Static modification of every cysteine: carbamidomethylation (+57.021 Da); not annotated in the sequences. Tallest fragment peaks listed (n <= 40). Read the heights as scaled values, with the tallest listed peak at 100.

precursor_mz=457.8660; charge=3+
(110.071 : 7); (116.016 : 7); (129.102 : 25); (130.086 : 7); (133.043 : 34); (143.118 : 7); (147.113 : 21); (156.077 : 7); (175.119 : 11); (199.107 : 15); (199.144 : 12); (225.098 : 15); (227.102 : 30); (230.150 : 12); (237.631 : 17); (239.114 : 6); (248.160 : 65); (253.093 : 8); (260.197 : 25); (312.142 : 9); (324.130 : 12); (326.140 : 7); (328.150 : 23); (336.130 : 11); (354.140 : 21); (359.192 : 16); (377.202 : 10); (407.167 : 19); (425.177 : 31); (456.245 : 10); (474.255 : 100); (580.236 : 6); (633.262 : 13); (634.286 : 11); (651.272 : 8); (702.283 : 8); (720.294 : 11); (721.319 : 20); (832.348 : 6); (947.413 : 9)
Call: AN[Deamidated]HTPESCPETK
Probability: 99%
Modifications: deamidation on N2
Elemental formula: C55H86N16O23S
Calculated monoisotopic mass: 1370.5772 Da
Precursor error: -0.8 ppm
Share of listed intensity explained: 87%
Protein: Titin (TTN, Q8WZ42)
Residues: 18089-18100
Species: Homo sapiens
Order not shown by the fragments: A1-H3, P5-E6
Labelled peaks: 474.255 y4 | 248.160 y2 | 133.043 C(cam) immonium | 425.177 b4 | 227.102 int(PE) | 129.102 y1-H2O | 328.150 int(TPE) | 354.140 int(N[Deamidated]HT) | 147.113 y1 | 721.319 y6 | 407.167 b4-H2O | 237.631 y4++ | 359.192 y3-H2O | 199.107 int(TP) | 225.098 int(N[Deamidated]H-CO) | 633.262 b6-H2O | 324.130 b3 | 230.150 y2-H2O | 634.286 y5 | 720.294 b7-H2O | 336.130 int(N[Deamidated]HT-H2O) | 456.245 y4-H2O | 377.202 y3 | 947.413 y8 | 253.093 int(N[Deamidated]H) | 651.272 b6 | 326.140 b6++ | 110.071 H immonium | 130.086 y1-NH3 | 239.114 int(HT) | 832.348 y7-H2O

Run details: Sample origin: Homo sapiens. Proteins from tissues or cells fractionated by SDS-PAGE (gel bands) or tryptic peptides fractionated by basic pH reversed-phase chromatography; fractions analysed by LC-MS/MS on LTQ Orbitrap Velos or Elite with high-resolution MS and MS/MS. Experimental condition: clinical group: histologically normal; time: adult; material: heart; extract: SDS-PAGE gel protein fractionation; method: gel fractionation, LTQ Orbitrap Elite; fraction: 03. Proteolysis: trypsin. Ion dissociation was performed by HCD.